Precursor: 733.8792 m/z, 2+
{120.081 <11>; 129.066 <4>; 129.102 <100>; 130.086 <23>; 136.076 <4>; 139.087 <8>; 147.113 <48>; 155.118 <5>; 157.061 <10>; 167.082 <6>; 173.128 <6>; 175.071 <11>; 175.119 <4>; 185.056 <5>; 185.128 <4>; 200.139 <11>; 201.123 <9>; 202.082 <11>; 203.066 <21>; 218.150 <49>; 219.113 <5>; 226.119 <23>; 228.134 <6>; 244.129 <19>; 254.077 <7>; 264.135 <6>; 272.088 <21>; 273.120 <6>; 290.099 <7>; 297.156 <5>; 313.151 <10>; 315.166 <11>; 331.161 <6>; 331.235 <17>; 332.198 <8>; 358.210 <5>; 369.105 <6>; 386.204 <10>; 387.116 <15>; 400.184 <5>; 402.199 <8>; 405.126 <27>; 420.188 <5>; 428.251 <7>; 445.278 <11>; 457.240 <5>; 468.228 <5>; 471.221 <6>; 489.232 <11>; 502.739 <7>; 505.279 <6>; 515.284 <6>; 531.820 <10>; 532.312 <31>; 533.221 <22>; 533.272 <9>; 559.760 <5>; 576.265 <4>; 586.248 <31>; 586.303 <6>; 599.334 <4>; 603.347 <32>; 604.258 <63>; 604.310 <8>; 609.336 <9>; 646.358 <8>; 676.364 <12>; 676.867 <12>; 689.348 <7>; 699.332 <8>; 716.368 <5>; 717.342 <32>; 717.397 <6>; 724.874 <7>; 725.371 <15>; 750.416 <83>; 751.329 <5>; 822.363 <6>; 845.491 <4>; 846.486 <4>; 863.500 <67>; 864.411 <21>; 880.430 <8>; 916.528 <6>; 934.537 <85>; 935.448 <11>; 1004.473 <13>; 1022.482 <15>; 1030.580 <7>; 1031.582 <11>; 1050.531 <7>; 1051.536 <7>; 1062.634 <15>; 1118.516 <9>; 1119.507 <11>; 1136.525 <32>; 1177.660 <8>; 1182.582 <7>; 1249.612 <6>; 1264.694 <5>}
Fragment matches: {"147.113": "y1", "218.150": "y2", "331.235": "y3", "445.278": "y4", "532.312": "y5", "603.347": "y6", "750.416": "y7", "863.500": "y8", "934.537": "y9", "1062.634": "y10", "531.820": "y10++", "1177.660": "y11", "1264.694": "y12", "676.364": "y13++", "203.066": "b2", "290.099": "b3", "405.126": "b4", "533.221": "b5", "604.258": "b6", "717.342": "b7", "864.411": "b8", "935.448": "b9", "468.228": "b9++", "1022.482": "b10", "1136.525": "b11", "1249.612": "b12", "129.102": "y1-H2O", "130.086": "y1-NH3", "200.139": "y2-H2O", "201.123": "y2-NH3", "428.251": "y4-NH3", "515.284": "y5-NH3", "845.491": "y8-H2O", "916.528": "y9-H2O", "185.056": "b2-H2O", "272.088": "b3-H2O", "387.116": "b4-H2O", "586.248": "b6-H2O", "699.332": "b7-H2O", "1004.473": "b10-H2O", "502.739": "b10-H2O++", "1118.516": "b11-H2O", "1119.507": "b11-NH3", "559.760": "b11-H2O++", "175.071": "a2", "576.265": "a6", "689.348": "a7", "724.874": "precursor-H2O++", "725.371": "precursor-NH3++", "185.128": "AI internal", "202.082": "SN internal", "219.113": "FA internal", "228.134": "NL internal", "244.129": "DK internal", "273.120": "ASN internal", "313.151": "SDK-H2O internal", "315.166": "DKA internal", "331.161": "SDK internal", "332.198": "AIF internal", "386.204": "ASNL internal", "402.199": "SDKA internal", "420.188": "FASN internal", "120.081": "immonium F", "676.867": "y13++ isotope"}
Rank 1: N[+0.9840]SSDKAIFASNLAK 99%
Calculated mass: 1465.7413 Da | Error: +1.8 ppm | Intensity explained: 83% | Cleavages seen: 13 of 13 | Measured neutral mass: 1465.744 Da

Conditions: The material is from Borreliella burgdorferi.